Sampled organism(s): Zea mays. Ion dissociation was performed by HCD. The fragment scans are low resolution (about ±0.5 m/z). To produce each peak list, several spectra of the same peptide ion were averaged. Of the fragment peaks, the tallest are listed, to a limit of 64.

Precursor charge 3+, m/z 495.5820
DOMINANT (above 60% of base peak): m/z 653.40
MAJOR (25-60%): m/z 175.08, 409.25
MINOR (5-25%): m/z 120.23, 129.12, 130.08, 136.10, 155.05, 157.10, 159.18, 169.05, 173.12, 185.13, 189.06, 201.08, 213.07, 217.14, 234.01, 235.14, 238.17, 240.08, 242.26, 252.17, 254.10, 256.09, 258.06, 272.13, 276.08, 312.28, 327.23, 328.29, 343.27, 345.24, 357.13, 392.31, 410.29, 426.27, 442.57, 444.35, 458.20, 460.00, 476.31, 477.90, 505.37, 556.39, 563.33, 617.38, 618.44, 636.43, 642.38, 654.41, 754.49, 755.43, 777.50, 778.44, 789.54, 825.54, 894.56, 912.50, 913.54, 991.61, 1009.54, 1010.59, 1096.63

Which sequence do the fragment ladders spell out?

Charge 3+ and m/z 495.5820 put the neutral mass of the precursor at 1483.724 Da.

Starting from water plus a proton (19.018), the y series reads from the C-terminus:
y1 175.08: +156.06 = R
y2 312.28: +137.20 = H
y3 409.25: +96.97 = P
y4 556.39: +147.14 = F
y5 653.40: +97.01 = P
y6 754.49: +101.09 = T
y7 825.54: +71.05 = A
y8 912.50: +86.96 = S
y9 1009.54: +97.04 = P
y10 1096.63: +87.09 = S
MH+ - last y ion: 388.10 = a gap (residues unknown)

From the N-terminus, the b series, with one proton (1.007) as its origin:
b2 189.06: +188.05 = maybe G + M, or S + T; order not shown
b3 276.08: +87.02 = S
b5 476.31: +200.23 = maybe A + E, or C + P, or L/I + S, or T + V; order not shown

Given the precursor mass, the b ion at 276.08 and the y ion at 1096.63 break bonds that are 113.03 apart: L/I

These singly charged ions give only part of the sequence: {188.05}SLSPSATPFPHR. L stands for leucine or isoleucine, which have the same mass.

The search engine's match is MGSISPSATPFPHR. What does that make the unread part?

188.05 = MG (calculated 188.062)
Whole peptide: calculated 1483.724 Da, measured 1483.724.

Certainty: very strong, 99%
Ion assignments: 653.40 [y5+] | 409.25 [y3+] | 175.08 [y1+] | 1009.54 [y9+] | 654.41 [y5+ 13C] | 754.49 [y6+] | 912.50 [y8+] | 556.39 [y4+] | 327.23 [y5++] | 392.31 [y3-NH3+] | 505.37 [y9++] | 276.08 [b3+] | 825.54 [y7+] | 189.06 [b2+] | 410.29 [y3+ 13C] | 258.06 [b3-H2O+] | 1010.59 [y9+ 13C] | 1096.63 [y10+] | 458.20 [b5-H2O+] | 642.38 [b7-H2O+] | 636.43 [y5-NH3+] | 312.28 [y2+] | 755.43 [y6+ 13C] | 476.31 [b5+] | 913.54 [y8+ 13C] | 120.23 [imm(F)]